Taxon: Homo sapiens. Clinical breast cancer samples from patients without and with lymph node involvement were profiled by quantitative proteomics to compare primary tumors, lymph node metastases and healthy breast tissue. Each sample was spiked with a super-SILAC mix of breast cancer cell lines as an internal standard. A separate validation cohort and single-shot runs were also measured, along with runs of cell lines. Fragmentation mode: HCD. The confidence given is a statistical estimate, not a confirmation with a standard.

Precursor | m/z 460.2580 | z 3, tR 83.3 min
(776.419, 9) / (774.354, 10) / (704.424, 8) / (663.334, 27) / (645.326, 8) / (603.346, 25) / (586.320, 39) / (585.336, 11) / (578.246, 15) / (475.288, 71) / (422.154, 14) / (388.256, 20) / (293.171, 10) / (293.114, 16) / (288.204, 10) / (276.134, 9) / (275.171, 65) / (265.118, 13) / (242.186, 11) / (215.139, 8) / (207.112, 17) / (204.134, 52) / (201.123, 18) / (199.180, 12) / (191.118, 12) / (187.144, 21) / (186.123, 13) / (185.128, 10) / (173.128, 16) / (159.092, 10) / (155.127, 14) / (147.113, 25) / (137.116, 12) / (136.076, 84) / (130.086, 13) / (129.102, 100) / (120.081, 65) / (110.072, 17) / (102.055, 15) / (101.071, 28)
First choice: IKYEELQSLAGK (confidence 0.99)
Modifications: none
Theoretical neutral mass: 1377.7504 Da
Mass error: +1.3 ppm
Peaks accounted for: imm(Q) at 101.07 | imm(E) at 102.06 | y(1)-H2O at 129.10 | y(1)-NH3 at 130.09 | imm(Y) at 136.08 | y(1) at 147.11 | SL-CO internal at 173.13 | LA internal at 185.13 | y(2)-H2O at 186.12 | SL internal at 201.12 | y(2) at 204.13 | b(2) at 242.19 | YE-CO internal at 265.12 | y(3) at 275.17 | YE internal at 293.11 | y(6)-H2O²⁺ at 293.17 | y(4) at 388.26 | YEE internal at 422.15 | y(5) at 475.29 | y(6)-H2O at 585.34 | y(6)-NH3 at 586.32 | y(6) at 603.35 | b(5)-H2O at 645.33 | b(5) at 663.33 | b(6) at 776.42